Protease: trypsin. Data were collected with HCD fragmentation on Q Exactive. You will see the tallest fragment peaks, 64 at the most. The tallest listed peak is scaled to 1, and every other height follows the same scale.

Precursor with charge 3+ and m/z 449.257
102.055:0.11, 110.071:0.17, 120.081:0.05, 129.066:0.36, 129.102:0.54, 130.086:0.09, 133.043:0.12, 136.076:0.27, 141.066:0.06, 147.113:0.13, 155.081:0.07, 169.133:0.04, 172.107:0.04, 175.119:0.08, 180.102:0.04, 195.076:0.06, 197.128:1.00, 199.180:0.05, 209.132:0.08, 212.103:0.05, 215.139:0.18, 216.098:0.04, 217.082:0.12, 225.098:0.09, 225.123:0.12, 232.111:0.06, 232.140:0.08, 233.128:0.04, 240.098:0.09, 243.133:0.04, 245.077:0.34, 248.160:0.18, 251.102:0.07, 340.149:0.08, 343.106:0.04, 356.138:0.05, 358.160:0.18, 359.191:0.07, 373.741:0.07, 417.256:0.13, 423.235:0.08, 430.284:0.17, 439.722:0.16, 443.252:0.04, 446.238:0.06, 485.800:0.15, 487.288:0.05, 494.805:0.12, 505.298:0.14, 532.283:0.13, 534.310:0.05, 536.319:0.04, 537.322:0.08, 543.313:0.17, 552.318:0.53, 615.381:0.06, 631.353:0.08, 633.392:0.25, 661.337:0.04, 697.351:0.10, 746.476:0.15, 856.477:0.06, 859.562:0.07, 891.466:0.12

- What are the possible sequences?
  EIDELIKKETK (near certain, 99%)

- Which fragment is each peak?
  - 102.06: a1
- 129.10: y1-H2O
- 130.09: y1-NH3
- 147.11: y1
- 180.10: y3-H2O++
- 215.14: a2
- 225.12: b2-H2O
- 243.13: b2
- 248.16: y2
- 340.15: b3-H2O
- 358.16: b3
- 359.19: y3-H2O
- 373.74: y6++
- 430.28: y7++
- 443.25: precursor-H2O+++
- 485.80: y8-H2O++
- 487.29: y4-H2O
- 494.81: y8++
- 505.30: y4
- 543.31: y9-H2O++
- 552.32: y9++
- 615.38: y5-H2O
- 633.39: y5
- 746.48: y6
- 859.56: y7

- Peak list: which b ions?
  b2 and b3.

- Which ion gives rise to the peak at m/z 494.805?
  Peak at m/z 494.805, assigned y8++: the last 8 residues (ELIKKETK), charge 2+.

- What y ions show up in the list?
  y1, y2, y4, y5, y6, y7, y8 and y9.

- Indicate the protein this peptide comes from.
  Ribosome maturation protein SBDS (SBDS, Q9Y3A5), residues 219 to 229.